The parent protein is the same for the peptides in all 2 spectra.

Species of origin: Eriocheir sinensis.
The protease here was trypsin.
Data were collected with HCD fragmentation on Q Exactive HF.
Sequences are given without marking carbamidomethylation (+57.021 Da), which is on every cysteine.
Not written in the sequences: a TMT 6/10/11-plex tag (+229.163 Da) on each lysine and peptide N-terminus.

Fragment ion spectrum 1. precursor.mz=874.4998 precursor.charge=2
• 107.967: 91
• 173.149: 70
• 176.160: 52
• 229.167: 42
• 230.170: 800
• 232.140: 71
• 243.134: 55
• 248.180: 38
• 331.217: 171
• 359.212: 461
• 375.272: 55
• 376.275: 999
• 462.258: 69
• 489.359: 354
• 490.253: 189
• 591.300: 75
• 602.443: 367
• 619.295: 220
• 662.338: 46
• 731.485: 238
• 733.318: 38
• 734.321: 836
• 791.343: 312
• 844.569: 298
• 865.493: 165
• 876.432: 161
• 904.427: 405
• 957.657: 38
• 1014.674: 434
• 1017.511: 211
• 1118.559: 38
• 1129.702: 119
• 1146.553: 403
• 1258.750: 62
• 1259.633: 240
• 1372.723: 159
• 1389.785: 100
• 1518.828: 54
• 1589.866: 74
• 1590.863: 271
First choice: EMQ[+0.9840]DGILELIK, 99%
Annotation:
• 107.967: 91 = ?
• 173.149: 70 = ?
• 176.160: 52 = ?
• 229.167: 42 = ?
• 230.170: 800 = whole tag
• 232.140: 71 = ?
• 243.134: 55 = internal-LE
• 248.180: 38 = ?
• 331.217: 171 = a1
• 359.212: 461 = b1
• 375.272: 55 = ?
• 376.275: 999 = y1
• 462.258: 69 = a2
• 489.359: 354 = y2
• 490.253: 189 = b2
• 591.300: 75 = a3
• 602.443: 367 = y3
• 619.295: 220 = b3
• 662.338: 46 = ?
• 731.485: 238 = y4
• 733.318: 38 = ?
• 734.321: 836 = b4
• 791.343: 312 = b5
• 844.569: 298 = y5
• 865.493: 165 = prec-H2O²⁺
• 876.432: 161 = a6
• 904.427: 405 = b6
• 957.657: 38 = y6
• 1014.674: 434 = y7
• 1017.511: 211 = b7
• 1118.559: 38 = a8
• 1129.702: 119 = y8
• 1146.553: 403 = b8
• 1258.750: 62 = y9
• 1259.633: 240 = b9
• 1372.723: 159 = b10
• 1389.785: 100 = y10
• 1518.828: 54 = ?
• 1589.866: 74 = ?
• 1590.863: 271 = ?

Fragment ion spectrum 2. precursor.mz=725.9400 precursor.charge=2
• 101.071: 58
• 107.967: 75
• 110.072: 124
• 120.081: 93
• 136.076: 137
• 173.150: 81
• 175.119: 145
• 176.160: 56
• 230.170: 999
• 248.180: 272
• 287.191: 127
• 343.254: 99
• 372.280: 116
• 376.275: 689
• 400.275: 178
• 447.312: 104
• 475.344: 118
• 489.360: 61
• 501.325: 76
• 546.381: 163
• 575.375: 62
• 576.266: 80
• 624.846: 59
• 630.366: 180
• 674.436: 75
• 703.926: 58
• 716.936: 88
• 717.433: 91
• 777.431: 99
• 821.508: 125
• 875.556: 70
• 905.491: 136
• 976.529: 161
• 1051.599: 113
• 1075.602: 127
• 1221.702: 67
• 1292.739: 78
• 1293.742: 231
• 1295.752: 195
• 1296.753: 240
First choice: GLTEFQAVK, 99%
Annotation:
• 101.071: 58 = immonium Q
• 107.967: 75 = ?
• 110.072: 124 = ?
• 120.081: 93 = immonium F
• 136.076: 137 = ?
• 173.150: 81 = ?
• 175.119: 145 = ?
• 176.160: 56 = ?
• 230.170: 999 = whole tag
• 248.180: 272 = ?
• 287.191: 127 = b1
• 343.254: 99 = ?
• 372.280: 116 = a2
• 376.275: 689 = y1
• 400.275: 178 = b2
• 447.312: 104 = ?
• 475.344: 118 = y2
• 489.360: 61 = ?
• 501.325: 76 = b3
• 546.381: 163 = y3
• 575.375: 62 = ?
• 576.266: 80 = ?
• 624.846: 59 = ?
• 630.366: 180 = b4
• 674.436: 75 = y4
• 703.926: 58 = ?
• 716.936: 88 = prec-H2O²⁺
• 717.433: 91 = prec-H2O²⁺+i
• 777.431: 99 = b5
• 821.508: 125 = y5
• 875.556: 70 = ?
• 905.491: 136 = b6
• 976.529: 161 = b7
• 1051.599: 113 = y7
• 1075.602: 127 = b8
• 1221.702: 67 = ?
• 1292.739: 78 = ?
• 1293.742: 231 = ?
• 1295.752: 195 = ?
• 1296.753: 240 = ?

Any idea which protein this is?
Arginine kinase (Q9NH48).

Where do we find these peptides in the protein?
GLTEFQAVK (332-340), EMQDGILELIK (341-351).

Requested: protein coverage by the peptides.
Coverage 6% (20/357 residues).